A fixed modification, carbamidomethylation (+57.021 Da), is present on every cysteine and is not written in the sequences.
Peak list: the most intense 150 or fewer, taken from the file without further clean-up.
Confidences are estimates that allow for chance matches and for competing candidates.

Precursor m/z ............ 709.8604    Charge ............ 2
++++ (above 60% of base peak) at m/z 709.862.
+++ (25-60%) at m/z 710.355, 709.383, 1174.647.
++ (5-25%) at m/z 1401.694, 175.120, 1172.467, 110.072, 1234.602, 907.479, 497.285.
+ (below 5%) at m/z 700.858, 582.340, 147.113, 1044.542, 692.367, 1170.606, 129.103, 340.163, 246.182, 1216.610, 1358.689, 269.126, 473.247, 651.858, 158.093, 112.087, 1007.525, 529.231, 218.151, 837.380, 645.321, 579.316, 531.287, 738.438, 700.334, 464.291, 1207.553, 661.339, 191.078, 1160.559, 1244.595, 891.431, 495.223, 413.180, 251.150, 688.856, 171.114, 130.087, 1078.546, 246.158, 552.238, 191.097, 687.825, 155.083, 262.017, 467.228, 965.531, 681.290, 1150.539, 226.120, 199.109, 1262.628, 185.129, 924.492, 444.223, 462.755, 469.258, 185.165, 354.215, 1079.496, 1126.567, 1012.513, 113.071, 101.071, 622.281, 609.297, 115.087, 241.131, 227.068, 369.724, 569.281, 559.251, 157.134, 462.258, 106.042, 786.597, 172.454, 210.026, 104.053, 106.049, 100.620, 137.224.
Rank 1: [Acetyl]-SDLHGERPGGPVR
Conf.: very strong, 99%
Molecular formula: C59H95N21O20; Monoisotopic mass: 1417.7062 Da; Error: +0.0 ppm; Explained intensity: 49%; Neutral mass: 1417.706 Da; Residues the ladder does not order: S1-D2, P8-V12
Matched peaks:
175.12: y1
582.34: y6
738.44: y7
369.72: y7++
924.49: y9
462.76: y9++
531.29: y10++
1174.65: y11
495.22: b4
552.24: b5
681.29: b6
837.38: b7
1244.60: b12
158.09: y1-NH3
354.22: y3-NH3
907.48: y9-NH3
1044.54: y10-NH3
579.32: y11-NH3++
227.07: b2-H2O
467.23: a4
1216.61: a12
700.86: precursor-H2O++
709.86: precursor++
155.08: internal PG
251.15: internal LH
110.07: Imm-H
112.09: Imm-R-NH3

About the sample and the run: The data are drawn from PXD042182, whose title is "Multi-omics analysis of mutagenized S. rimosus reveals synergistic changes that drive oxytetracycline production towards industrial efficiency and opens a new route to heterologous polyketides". Sample source (organism): Streptomyces rimosus subsp. rimosus. Digestion: trypsin. Instrument used: Q Exactive HF. Multiply charged fragments may be listed at their singly charged m/z, since the data were charge-deconvoluted.